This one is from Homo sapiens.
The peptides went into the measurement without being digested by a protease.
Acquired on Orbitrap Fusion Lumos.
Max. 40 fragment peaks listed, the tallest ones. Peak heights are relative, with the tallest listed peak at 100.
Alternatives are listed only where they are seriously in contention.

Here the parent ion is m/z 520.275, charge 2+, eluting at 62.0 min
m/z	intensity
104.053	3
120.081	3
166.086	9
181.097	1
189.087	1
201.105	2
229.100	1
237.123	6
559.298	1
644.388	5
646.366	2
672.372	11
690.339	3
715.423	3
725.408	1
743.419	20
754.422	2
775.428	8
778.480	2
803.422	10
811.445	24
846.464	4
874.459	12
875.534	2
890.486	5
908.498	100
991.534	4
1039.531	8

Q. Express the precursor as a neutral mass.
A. It comes to 1038.535 Da, via (m/z − 1.00728) × 2.

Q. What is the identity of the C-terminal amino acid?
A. Phenylalanine, i.e. F.

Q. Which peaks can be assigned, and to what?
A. 166.086 (y1), 237.123 (y2), 754.422 (y6), 811.445 (y7), 908.498 (y8), 229.100 (b2), 690.339 (b6), 803.422 (b7), 874.459 (b8), 890.486 (y8-H2O), 201.105 (a2), 775.428 (a7), 846.464 (a8), 1039.531 (precursor), 559.298 (int PGTRF), 104.053 (immonium M), 120.081 (immonium F)

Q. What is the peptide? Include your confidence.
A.
- MPGTRFIAF, 99%

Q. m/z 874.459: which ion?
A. m/z 874.459 is due to b8, that is, the first 8 residues (MPGTRFIA), charge 1+.